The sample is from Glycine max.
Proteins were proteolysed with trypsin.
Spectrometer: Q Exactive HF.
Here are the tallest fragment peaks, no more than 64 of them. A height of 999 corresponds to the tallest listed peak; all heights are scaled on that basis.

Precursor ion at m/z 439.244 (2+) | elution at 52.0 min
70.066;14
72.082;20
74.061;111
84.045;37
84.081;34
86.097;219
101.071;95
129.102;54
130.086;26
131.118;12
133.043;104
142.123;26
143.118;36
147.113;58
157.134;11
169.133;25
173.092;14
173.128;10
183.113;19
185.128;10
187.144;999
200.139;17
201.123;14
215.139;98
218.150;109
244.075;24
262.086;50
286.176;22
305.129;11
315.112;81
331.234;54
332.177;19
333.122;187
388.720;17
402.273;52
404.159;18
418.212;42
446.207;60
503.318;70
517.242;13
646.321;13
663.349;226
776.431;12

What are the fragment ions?
147.113 → y(1)
218.150 → y(2)
331.234 → y(3)
402.273 → y(4)
503.318 → y(5)
663.349 → y(6)
332.177 → y(6)++
776.431 → y(7)
388.720 → y(7)++
215.139 → b(2)
129.102 → y(1)-H2O
130.086 → y(1)-NH3
200.139 → y(2)-H2O
201.123 → y(2)-NH3
646.321 → y(6)-NH3
74.061 → a(1)
187.144 → a(2)
157.134 → int(AI-CO)
173.092 → int(TA)
185.128 → int(AI)
244.075 → int(C[+57.0215]T-H2O)
262.086 → int(C[+57.0215]T)
286.176 → int(TAI)
315.112 → int(C[+57.0215]TA-H2O)
333.122 → int(C[+57.0215]TA)
446.207 → int(LC[+57.0215]TA)
84.081 → Imm-K-NH3
86.097 → Imm-L/I
133.043 → Imm-C(cam)

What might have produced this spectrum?
TLC[+57.0215]TAIAK
Confidence: confident